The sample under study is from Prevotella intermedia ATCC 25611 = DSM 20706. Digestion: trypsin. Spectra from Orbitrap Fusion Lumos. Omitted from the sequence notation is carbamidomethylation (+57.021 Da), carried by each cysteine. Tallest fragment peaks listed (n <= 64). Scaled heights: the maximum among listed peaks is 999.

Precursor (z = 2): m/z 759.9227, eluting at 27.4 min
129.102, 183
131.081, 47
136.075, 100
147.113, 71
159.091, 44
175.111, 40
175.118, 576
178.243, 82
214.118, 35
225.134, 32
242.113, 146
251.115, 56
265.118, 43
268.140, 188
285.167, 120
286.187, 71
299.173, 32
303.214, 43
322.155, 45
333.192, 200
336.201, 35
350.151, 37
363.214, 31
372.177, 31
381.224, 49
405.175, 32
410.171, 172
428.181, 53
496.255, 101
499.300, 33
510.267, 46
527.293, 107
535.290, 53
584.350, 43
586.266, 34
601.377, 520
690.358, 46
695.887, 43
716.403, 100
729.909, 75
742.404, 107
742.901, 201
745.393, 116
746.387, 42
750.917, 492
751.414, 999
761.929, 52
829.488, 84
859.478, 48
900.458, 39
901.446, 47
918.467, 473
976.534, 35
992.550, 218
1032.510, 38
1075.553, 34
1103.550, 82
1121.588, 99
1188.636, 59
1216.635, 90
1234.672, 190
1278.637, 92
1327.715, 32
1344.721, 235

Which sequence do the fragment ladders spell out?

Taking the precursor at m/z 759.9227 with its charge of 2+, we get a neutral mass of 1517.831 Da.

The y series is read from the C-terminus and starts from water plus a proton (19.018):
y1 175.118: +156.100 = R
y2 303.214: +128.096 = K
y 601.377: +298.163 = an unread stretch
y 716.403: +115.026 = D
y 829.488: +113.085 = L/I
y 992.550: +163.062 = Y
y 1121.588: +129.038 = E
y 1234.672: +113.084 = L/I
Mass difference, last y ion to MH+: 284.17 = a gap (could be Q + R, in either order)

The b series is read from the N-terminus and starts from a proton (1.007):
b2 285.167: +284.160 = a gap (could be Q + R, in either order)
b4 527.293: +242.126 = a gap (could be E + L/I, or K + N, in either order)
b5 690.358: +163.065 = Y
b7 918.467: +228.109 = a gap (could be D + L/I, or E + V, or M + P, in either order)
b8 1032.510: +114.043 = N
b9 1103.550: +71.040 = A
b10 1216.635: +113.085 = L/I
b11 1344.721: +128.086 = K
From the last b ion up to MH+ less water: 156.11 = R

So far the sequence reads {284.160}LEYLDNALKR, with masses in place of the unread parts. Leu and Ile weigh the same, so both are written L.

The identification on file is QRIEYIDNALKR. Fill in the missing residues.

The gap of 284.160 is QR, calculated 284.160.
The peptide's calculated mass is 1517.831 Da.

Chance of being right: 0.99
What each peak is: 175.12 is y1; 303.21 is y2; 601.38 is y5; 716.40 is y6; 829.49 is y7; 992.55 is y8; 1121.59 is y9; 1234.67 is y10; 695.89 is y11++; 285.17 is b2; 527.29 is b4; 690.36 is b5; 918.47 is b7; 1032.51 is b8; 1103.55 is b9; 1216.64 is b10; 1344.72 is b11; 286.19 is y2-NH3; 584.35 is y5-NH3; 268.14 is b2-NH3; 381.22 is b3-NH3; 510.27 is b4-NH3; 900.46 is b7-H2O; 901.45 is b7-NH3; 499.30 is a4; 1075.55 is a9; 1188.64 is a10; 750.92 is parent-H2O++; 751.41 is parent-NH3++; 299.17 is internal NAL; 136.08 is Y immonium